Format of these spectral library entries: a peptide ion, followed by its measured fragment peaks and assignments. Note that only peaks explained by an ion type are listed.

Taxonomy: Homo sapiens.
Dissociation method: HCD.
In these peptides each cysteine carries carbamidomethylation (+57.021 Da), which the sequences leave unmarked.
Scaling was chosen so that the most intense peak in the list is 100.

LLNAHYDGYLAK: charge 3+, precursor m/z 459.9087
-----
pic 110.0712 intensité 86 Imm-H
pic 129.1017 intensité 50 y1-H2O
pic 130.0862 intensité 37 y1-NH3
pic 136.0755 intensité 41 Imm-Y
pic 147.1125 intensité 35 y1
pic 199.1797 intensité 100 a2
pic 200.1384 intensité 35 y2-H2O
pic 201.1226 intensité 15 y2-NH3
pic 218.1494 intensité 41 y2
pic 227.1740 intensité 12 b2
pic 323.1445 intensité 8 NAH internal
pic 331.2323 intensité 12 y3
pic 334.1746 intensité 8 GYL internal
pic 483.7381 intensité 45 y8++
pic 524.2509 intensité 8 b9++
pic 551.3181 intensité 29 y5
pic 567.7643 intensité 11 y10-NH3++
pic 576.2732 intensité 15 y10++
pic 632.8148 intensité 10 y11++
pic 666.3427 intensité 54 y6
pic 829.4047 intensité 57 y7
-----
Probability: 99%

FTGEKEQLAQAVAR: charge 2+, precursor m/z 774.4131
-----
pic 101.0715 intensité 6 Imm-Q
pic 120.0813 intensité 22 Imm-F
pic 159.0771 intensité 2 TG internal
pic 175.1196 intensité 27 y1
pic 187.0718 intensité 6 GE internal
pic 200.1039 intensité 2 AQ internal
pic 221.1293 intensité 25 a2
pic 231.1135 intensité 9 b2-H2O
pic 240.1350 intensité 14 EK-H2O internal
pic 242.1508 intensité 3 QL internal
pic 246.1570 intensité 23 y2
pic 249.1239 intensité 25 b2
pic 258.1457 intensité 10 EK internal
pic 288.1189 intensité 5 TGE internal
pic 288.1349 intensité 20 b3-H2O
pic 297.1573 intensité 3 GEK-H2O internal
pic 306.1457 intensité 8 b3
pic 313.1884 intensité 3 QLA internal
pic 315.1660 intensité 3 GEK internal
pic 345.2258 intensité 10 y3
pic 369.1786 intensité 3 EKE-H2O internal
pic 387.1886 intensité 19 EKE internal
pic 407.1938 intensité 15 a4
pic 416.2625 intensité 17 y4
pic 417.1787 intensité 3 b4-H2O
pic 435.1880 intensité 22 b4
pic 444.2101 intensité 5 GEKE internal
pic 544.3220 intensité 22 y5
pic 548.8120 intensité 5 y10-NH3++
pic 557.3238 intensité 35 y10++
pic 563.2824 intensité 3 b5
pic 612.8412 intensité 3 y11-H2O++
pic 615.3594 intensité 67 y6
pic 621.8439 intensité 6 y11++
pic 650.3567 intensité 38 y12++
pic 674.3188 intensité 14 b6-H2O
pic 692.3242 intensité 20 b6
pic 700.8802 intensité 39 y13++
pic 728.4435 intensité 42 y7
pic 765.4089 intensité 39 prec-H2O++
pic 765.9080 intensité 43 prec-NH3++
pic 820.3852 intensité 8 b7
pic 839.4742 intensité 3 y8-NH3
pic 856.5021 intensité 67 y8
pic 933.4683 intensité 14 b8
pic 967.5300 intensité 6 y9-H2O
pic 985.5449 intensité 100 y9
pic 1004.5119 intensité 3 b9
pic 1113.6407 intensité 34 y10
pic 1242.6802 intensité 2 y11
pic 1299.7111 intensité 22 y12
-----
Probability: 99%